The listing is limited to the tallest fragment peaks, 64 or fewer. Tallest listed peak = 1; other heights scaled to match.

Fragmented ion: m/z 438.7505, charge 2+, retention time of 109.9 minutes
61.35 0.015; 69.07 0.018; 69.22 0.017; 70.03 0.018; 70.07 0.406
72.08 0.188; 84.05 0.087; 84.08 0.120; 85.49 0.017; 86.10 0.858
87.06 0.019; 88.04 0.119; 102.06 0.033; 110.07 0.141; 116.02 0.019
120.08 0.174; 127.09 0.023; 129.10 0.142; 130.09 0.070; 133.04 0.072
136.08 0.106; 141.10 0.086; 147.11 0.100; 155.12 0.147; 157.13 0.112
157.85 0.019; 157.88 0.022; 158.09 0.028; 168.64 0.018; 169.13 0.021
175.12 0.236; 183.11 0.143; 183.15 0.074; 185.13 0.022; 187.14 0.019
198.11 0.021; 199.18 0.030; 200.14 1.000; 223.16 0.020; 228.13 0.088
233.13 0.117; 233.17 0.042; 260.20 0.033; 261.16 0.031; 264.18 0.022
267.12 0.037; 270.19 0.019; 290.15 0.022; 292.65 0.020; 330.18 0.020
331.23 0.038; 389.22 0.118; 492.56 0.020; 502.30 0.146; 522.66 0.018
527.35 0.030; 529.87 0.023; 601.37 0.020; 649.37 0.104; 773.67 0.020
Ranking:
1) NIFIVDR: 95%
Elemental formula: C40H65N11O11 | Theoretical neutral mass: 875.4865 Da | Explained intensity: 55% | Backbone bonds with an ion: 5 of 6 | Neutral mass: 875.486 Da | Residues the ladder does not order: N1-I2
Annotated peaks: 72.08 (imm. V), 86.10 (imm. L/I), 87.06 (a1), 88.04 (imm. D), 120.08 (imm. F), 158.09 (y1-NH3), 175.12 (y1), 200.14 (a2), 228.13 (b2), 233.17 (int. IF-CO), 261.16 (int. IF), 290.15 (y2), 389.22 (y3), 502.30 (y4), 649.37 (y5)

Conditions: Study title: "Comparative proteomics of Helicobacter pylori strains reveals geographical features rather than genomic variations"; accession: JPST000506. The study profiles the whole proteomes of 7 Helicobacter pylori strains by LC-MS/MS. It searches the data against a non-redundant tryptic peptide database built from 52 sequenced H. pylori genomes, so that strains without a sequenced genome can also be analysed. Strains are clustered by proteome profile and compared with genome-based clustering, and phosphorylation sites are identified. The sample: organism: Helicobacter pylori. Protease used: trypsin.